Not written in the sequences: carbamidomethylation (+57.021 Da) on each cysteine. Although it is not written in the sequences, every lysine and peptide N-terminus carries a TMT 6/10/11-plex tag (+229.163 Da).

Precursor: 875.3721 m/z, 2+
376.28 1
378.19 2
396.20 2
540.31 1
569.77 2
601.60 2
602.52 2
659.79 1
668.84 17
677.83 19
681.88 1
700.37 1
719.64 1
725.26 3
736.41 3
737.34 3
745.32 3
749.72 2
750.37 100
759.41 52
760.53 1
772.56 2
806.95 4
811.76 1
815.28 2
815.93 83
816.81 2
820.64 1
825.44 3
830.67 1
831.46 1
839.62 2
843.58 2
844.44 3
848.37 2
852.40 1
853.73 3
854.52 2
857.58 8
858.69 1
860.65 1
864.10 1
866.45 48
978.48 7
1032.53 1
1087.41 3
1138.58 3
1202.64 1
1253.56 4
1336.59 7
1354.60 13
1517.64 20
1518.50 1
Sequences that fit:
1. FYCDYCDTYLT: 99%
PTMs: only the fixed ones
Theoretical neutral mass: 1748.7265 Da
Error: +1.8 ppm
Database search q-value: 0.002
Protein: U1 small nuclear ribonucleoprotein C (SNRPC, P09234)
Termini: one end was not made by the enzyme
Residues the ladder does not order: F1-Y5, L10-T11
Annotation:
866.45,precursor-H2O²⁺
1517.64,b9
1354.60,b8
1336.59,b8-H2O
978.48,b5
1253.56,b7
1138.58,b6
1518.50,b9 13C

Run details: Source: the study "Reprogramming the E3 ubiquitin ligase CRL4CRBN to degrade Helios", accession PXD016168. The origin of the sample is Homo sapiens. The study develops small-molecule molecular glues that reprogram the CRL4-CRBN E3 ligase to degrade the Treg transcription factor Helios. Global proteomics in Jurkat cells treated with DMSO (triplicate) or 1 µM of compound ALV1 or ALV2 for 4 hours assesses degradation selectivity, with all conditions multiplexed in one TMT 11-plex pool analysed as 24 fractions. Recorded for this sample: run type: fraction series; strain: Jurkat; material: cells; health: T-cell acute lymphoblastic leukemia cell line; time: 4 hours; tmt channels: vehicle (DMSO) x3, ALV1 1 µM, ALV2 1 µM; fraction: 11. Proteins were cut into peptides with trypsin. Note that the data were acquired on Orbitrap Fusion Lumos with CID fragmentation. Fragments were measured at unit resolution, so match them within 0.5 m/z.